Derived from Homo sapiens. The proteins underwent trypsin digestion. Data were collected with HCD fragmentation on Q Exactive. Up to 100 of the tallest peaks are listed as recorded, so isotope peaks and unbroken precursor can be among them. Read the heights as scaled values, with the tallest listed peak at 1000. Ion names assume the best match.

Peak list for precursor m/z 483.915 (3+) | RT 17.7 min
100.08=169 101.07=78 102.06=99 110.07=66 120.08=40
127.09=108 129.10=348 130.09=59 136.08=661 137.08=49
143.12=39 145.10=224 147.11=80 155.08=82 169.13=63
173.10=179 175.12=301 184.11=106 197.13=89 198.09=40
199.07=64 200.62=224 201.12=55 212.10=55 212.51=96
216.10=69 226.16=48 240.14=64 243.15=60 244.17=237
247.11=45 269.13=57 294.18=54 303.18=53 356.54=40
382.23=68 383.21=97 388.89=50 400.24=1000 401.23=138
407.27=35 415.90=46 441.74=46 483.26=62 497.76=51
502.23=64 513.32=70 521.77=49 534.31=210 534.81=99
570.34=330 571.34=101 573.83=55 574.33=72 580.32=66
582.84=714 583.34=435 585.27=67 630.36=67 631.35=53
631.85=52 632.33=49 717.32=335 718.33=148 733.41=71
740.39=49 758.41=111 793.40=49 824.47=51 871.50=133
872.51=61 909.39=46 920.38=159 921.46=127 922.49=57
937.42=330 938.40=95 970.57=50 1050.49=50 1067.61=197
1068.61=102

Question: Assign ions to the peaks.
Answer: imm Q at 101.07, imm E at 102.06, imm Y at 136.08, imm Y iso1 at 137.08, y1 at 175.12, internal TN-H2O at 198.09, y3 2+ at 200.62, y3 2+ iso1 at 201.12, internal TN at 216.10, y2 at 303.18, y3-H2O at 382.23, y3-NH3 at 383.21, y3 at 400.24, b4 at 502.23, y4 at 513.32, y5 at 570.34, b5-H2O at 585.27, b6 at 717.32, b6 iso1 at 718.33, y6 at 733.41, b8-NH3 at 920.38, b8 at 937.42, b9 at 1050.49

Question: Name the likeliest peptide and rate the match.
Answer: TRDETNYGIPQR
Estimated probability: 0.99
Lower-ranked matches: none close

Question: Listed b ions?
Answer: b4, b6, b8 and b9.